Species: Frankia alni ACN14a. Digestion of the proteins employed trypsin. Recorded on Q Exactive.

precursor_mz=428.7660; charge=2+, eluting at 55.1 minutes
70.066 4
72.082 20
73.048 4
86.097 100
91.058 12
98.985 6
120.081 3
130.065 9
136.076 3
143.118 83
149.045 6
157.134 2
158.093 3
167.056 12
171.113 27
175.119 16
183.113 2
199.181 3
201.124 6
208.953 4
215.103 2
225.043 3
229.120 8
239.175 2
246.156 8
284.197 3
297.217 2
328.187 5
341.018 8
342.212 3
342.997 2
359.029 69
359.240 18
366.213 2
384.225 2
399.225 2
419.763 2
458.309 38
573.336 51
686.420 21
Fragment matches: 175.119 = y1; 246.156 = y2; 359.240 = y3; 458.309 = y4; 573.336 = y5; 686.420 = y6; 171.113 = b2; 284.197 = b3; 399.225 = b4; 158.093 = y1-NH3; 342.212 = y3-NH3; 143.118 = a2; 419.763 = parent-H2O++; 201.124 = internal LD-CO; 215.103 = internal DV; 229.120 = internal LD; 328.187 = internal LDV; 72.082 = immonium V; 86.097 = immonium L/I
Shortlist:
1. GLLDVLAR, 0.99
Elemental formula: C38H69N11O11
Monoisotopic mass: 855.5178 Da
Precursor error: -0.4 ppm
Bonds covered: 6 of 7
Protein match: 5'-3' exonuclease (FRAAL3760, Q0RJA9)
Location: 56-63
Neutral mass: 855.517 Da